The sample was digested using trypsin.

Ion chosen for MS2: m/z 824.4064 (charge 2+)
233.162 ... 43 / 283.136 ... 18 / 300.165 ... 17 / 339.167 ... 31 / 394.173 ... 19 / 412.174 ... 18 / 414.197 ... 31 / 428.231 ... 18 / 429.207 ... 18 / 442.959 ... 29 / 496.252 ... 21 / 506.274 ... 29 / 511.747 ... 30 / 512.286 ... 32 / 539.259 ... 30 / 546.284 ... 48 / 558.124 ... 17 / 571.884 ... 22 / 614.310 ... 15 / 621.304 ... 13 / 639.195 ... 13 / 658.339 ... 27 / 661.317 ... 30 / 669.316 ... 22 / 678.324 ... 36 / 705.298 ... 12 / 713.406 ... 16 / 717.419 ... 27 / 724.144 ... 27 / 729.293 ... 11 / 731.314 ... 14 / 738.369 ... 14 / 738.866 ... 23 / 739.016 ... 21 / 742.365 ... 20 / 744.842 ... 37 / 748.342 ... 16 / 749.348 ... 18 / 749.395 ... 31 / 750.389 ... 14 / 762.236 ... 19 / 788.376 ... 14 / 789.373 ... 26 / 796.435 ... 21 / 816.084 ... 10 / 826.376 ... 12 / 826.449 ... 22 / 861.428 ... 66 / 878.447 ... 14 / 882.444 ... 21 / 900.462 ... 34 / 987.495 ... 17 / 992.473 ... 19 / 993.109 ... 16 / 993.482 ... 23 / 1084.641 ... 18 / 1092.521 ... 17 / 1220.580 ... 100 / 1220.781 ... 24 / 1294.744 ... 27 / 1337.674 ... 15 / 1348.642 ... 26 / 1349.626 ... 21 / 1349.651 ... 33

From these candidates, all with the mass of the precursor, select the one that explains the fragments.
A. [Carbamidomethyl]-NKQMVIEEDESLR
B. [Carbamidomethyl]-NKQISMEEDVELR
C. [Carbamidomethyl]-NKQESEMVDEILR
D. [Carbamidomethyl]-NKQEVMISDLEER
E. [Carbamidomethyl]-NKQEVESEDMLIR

Choice D ([Carbamidomethyl]-NKQEVMISDLEER).

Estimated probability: 85%
Marked peaks: 283.136 (b2-17); 300.165 (b2); 428.231 (b3); 539.259 (b4-18); 546.284 (y4); 661.317 (y5); 731.314 (y6-17); 738.866 (y12^2); 748.342 (y6); 861.428 (y7); 882.444 (b7-18); 900.462 (b7); 987.495 (b8); 992.473 (y8); 993.482 (y8 13C); 1220.580 (y10); 1348.642 (y11); 1349.651 (y11 13C)